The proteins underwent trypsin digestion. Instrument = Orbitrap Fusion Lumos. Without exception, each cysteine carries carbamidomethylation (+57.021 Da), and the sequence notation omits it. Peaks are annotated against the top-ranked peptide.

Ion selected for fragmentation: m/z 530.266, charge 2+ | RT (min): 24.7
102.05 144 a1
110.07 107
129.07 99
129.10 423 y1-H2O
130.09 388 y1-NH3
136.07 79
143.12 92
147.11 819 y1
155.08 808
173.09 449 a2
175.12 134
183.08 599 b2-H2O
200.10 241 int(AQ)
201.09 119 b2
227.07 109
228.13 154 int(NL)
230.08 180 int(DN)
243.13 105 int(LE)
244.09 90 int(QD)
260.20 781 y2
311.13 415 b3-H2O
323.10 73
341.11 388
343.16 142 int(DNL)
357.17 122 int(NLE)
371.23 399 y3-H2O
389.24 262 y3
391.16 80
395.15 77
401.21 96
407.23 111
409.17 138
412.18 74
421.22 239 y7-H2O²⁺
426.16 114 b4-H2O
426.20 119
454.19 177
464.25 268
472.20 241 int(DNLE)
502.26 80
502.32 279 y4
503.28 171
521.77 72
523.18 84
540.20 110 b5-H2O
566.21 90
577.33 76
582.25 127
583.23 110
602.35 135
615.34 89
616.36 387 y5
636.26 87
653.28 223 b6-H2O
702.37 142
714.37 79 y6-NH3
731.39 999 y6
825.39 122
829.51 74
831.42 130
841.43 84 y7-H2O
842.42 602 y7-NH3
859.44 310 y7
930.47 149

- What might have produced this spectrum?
  EAQDNLEIK
Match confidence: secure

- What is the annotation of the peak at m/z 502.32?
  The ion y4 gives the peak at m/z 502.32; it corresponds to the last 4 residues (LEIK), charge 1+.